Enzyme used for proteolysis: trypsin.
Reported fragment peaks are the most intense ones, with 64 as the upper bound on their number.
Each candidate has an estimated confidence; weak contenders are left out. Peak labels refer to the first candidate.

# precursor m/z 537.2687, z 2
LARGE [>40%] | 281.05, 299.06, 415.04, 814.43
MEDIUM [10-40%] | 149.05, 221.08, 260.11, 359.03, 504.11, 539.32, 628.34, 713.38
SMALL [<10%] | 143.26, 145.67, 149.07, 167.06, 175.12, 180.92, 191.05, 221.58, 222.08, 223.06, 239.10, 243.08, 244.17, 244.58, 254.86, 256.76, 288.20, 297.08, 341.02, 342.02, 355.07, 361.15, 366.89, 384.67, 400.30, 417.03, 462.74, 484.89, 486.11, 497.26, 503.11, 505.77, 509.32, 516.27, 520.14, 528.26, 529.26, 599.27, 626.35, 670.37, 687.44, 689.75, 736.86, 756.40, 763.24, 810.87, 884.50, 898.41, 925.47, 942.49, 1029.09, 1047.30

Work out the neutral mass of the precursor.
By the relation M = (m/z − 1.00728) × 2, M is 1072.523 Da.

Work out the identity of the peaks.
b2-NH3	243.08
y2	244.17
b2	260.11
b3	361.15
y9-H2O²⁺	462.74
parent-H2O²⁺	528.26
y5	539.32
y6	626.35
y7	713.38
y8	814.43
y9-NH3	925.47
y9	942.49

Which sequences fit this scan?
MQTSSPPTPK
Match probability: 99%

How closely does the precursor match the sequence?
+0.5 ppm, based on a calculated m/z of 537.2684.

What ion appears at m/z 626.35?
Ion: y6. m/z: 626.35. Corresponds to the last 6 residues (SPPTPK), charge 1+.

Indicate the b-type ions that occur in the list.
b2 and b3.